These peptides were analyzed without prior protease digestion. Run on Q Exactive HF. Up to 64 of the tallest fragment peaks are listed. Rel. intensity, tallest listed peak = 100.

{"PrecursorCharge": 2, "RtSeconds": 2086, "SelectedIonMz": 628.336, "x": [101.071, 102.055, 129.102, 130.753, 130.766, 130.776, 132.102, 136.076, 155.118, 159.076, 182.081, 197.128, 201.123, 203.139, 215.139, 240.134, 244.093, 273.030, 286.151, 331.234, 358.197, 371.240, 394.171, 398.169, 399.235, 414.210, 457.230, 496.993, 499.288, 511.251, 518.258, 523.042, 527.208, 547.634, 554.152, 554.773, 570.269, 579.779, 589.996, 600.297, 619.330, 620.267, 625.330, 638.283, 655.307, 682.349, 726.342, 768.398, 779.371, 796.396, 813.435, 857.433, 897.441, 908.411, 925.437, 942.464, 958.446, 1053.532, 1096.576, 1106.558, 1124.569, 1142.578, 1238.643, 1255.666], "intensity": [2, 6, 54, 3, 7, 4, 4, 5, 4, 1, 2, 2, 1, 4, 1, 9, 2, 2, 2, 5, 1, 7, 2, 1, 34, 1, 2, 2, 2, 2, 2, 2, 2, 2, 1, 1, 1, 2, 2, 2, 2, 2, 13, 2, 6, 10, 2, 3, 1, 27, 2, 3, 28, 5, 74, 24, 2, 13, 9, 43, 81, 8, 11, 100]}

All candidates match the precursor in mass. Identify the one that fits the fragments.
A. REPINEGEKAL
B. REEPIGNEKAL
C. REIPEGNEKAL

The answer is C.

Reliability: 99%
Explained peaks: 102.055 E immonium; 132.102 y1; 203.139 y2; 244.093 internal NE; 286.151 b2; 331.234 y3; 371.240 a3; 398.169 internal PEGN; 399.235 b3; 527.208 internal PEGNE; 619.330 precursor-18^2; 625.330 b5; 655.307 internal PEGNEK; 682.349 b6; 768.398 a7; 779.371 b7-17; 796.396 b7; 857.433 y8; 897.441 a8; 908.411 b8-17; 925.437 b8; 1053.532 b9; 1096.576 a10; 1106.558 b10-18; 1124.569 b10; 1255.666 precursor